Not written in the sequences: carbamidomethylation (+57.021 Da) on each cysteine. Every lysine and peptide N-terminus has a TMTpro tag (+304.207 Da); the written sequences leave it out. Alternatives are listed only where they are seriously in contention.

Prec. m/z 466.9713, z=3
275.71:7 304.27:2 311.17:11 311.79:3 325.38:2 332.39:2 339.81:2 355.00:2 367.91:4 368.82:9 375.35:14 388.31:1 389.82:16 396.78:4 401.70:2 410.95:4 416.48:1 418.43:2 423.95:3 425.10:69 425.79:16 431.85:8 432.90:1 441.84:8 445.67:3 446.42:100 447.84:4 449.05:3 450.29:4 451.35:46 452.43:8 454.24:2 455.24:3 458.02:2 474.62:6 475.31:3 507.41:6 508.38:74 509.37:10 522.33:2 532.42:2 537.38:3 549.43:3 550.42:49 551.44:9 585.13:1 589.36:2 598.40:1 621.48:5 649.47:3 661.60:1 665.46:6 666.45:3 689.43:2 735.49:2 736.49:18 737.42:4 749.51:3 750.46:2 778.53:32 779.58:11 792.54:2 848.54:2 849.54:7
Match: FVLNLGK (fairly high)
PTMs: only the fixed ones
Precursor mass error: +2.1 ppm
Explained intensity: 59%
Backbone bonds with an ion: 5 of 6
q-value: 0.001
Protein match: Galectin-1 (LGALS1, P09382)
Position in protein: 31-37
Protein's organism: Homo sapiens
Annotation:
451.35  y(1)
508.38  y(2)
621.48  y(3)
311.17  y(3)++
735.49  y(4)
848.54  y(5)
425.10  y(5)++
778.53  b(4)
389.82  b(4)++
446.42  b(5)++
509.37  y(2) iso1
779.58  b(4) iso1

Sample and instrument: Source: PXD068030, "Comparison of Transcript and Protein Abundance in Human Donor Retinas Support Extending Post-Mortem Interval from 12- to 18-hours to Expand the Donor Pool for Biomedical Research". Sample source (organism): Homo sapiens. Digestion of the proteins employed trypsin. Spectra from Orbitrap Eclipse, fragmentation method CID. Fragment masses are of low resolution, good to about 0.5 m/z.